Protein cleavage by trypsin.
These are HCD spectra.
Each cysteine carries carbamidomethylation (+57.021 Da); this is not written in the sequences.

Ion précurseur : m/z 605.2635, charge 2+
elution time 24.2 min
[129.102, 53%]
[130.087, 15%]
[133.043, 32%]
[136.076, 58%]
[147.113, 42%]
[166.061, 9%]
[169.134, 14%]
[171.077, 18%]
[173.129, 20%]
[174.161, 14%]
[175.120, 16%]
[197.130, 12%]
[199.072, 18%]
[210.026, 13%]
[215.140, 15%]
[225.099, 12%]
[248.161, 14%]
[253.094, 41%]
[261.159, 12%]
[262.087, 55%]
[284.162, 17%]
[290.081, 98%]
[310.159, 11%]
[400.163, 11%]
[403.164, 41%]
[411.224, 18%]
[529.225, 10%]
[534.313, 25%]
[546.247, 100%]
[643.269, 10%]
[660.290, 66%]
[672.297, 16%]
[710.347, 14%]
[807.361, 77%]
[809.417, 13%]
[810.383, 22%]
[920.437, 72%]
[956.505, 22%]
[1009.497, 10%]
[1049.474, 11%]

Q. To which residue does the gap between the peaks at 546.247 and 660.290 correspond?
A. Observed 114.043, residue mass 114.043, matched to asparagine (N).

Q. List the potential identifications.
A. CELFNPCGGR
Assignment confidence: 0.99

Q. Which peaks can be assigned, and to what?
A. 133.043 -> a(1), 175.120 -> y(1), 261.159 -> internal LF, 262.087 -> a(2), 290.081 -> b(2), 403.164 -> b(3), 529.225 -> y(5)-NH3, 546.247 -> y(5), 643.269 -> y(6)-NH3, 660.290 -> y(6), 807.361 -> y(7), 920.437 -> y(8), 1049.474 -> y(9)